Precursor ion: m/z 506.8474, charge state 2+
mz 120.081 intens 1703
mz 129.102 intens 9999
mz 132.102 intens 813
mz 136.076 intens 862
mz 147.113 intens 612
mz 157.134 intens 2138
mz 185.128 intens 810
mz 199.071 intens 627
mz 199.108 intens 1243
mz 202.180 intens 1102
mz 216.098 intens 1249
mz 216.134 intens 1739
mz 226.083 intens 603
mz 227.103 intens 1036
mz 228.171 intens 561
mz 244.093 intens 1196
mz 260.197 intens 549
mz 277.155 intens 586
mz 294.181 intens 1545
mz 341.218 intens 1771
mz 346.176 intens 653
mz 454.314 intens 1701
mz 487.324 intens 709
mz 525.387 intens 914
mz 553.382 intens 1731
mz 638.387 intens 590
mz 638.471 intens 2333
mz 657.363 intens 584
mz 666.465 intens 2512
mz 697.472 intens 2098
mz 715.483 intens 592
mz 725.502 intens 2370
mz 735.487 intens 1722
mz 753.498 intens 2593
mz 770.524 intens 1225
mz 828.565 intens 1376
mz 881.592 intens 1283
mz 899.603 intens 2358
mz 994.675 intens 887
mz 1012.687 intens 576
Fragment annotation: 132.102 y1, 260.197 y2, 715.483 y6, 828.565 y7, 185.128 b2, 454.314 b4, 553.382 b5, 666.465 b6, 753.498 b7, 881.592 b8, 697.472 y6-H2O, 735.487 b7-H2O, 157.134 a2, 525.387 a5, 638.471 a6, 725.502 a7, 1012.687 parent
Interpretation: ALIRVISKL
Probability correct: 98%
Could also be: none
Mods: none | Elemental formula: C47H89N13O11 | Calculated monoisotopic mass: 1011.6805 Da | Precursor error: -0.2 ppm | Intensity explained: 44% | Bond coverage: 7 of 8 | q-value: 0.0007 | Measured neutral mass: 1011.680 Da

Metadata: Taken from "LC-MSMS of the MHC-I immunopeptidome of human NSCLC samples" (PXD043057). Sample origin: Homo sapiens. Sample conditions: material: lung tumor tissue; clinical group: non-small cell lung carcinoma; extract: MHC class I immunoprecipitation (W6/32), eluted peptides. The spectra come from peptides that were not subjected to protease digestion. Which instrument? orbitrap.